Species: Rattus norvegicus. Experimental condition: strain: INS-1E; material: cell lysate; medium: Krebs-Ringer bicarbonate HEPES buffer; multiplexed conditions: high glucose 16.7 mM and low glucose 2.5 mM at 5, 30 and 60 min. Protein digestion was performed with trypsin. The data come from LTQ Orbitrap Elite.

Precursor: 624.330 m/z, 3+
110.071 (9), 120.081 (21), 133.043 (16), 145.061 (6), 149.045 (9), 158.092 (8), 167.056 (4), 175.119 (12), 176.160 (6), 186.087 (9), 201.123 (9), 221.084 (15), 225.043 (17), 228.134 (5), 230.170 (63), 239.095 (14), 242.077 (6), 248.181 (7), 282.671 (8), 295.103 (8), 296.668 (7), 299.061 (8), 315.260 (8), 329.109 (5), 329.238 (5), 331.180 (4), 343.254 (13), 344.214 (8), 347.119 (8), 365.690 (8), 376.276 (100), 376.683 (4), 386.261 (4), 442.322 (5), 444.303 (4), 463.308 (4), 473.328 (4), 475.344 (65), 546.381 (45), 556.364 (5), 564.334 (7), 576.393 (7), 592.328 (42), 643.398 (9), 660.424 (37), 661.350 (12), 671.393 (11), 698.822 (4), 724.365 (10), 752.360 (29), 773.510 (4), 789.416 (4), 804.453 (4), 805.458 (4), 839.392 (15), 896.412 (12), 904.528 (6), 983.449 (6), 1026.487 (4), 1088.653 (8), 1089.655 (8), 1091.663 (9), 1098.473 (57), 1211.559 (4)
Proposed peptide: [TMT6plex]-NTFC[Carbamidomethyl]SGSDLNAVK[TMT6plex]
Conf.: 99%
Formula: C74[13C]8H133N19[15N]2O26S
Explained intensity: 66%
Backbone bonds with an ion: 11 of 12
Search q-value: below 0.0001
Source protein: Ethylmalonyl-CoA decarboxylase (Echdc1, Q6AYG5)
Location: 101-113
Organism: Rattus norvegicus
Order not shown by the fragments: T2-F3
Marked peaks: 120.081: F immonium; 133.043: C(cam) immonium; 145.061: int(SG); 158.092: int(NA-CO); 186.087: int(NA); 228.134: int(LN); 230.170: cleaved tag; 344.214: b1; 347.119: int(SGSD); 376.276: y1; 475.344: y2; 546.381: y3; 564.334: a3; 592.328: b3; 643.398: y4-NH3; 660.424: y4; 724.365: a4; 752.360: b4; 773.510: y5; 839.392: b5; 896.412: b6; 983.449: b7; 1098.473: b8; 1211.559: b9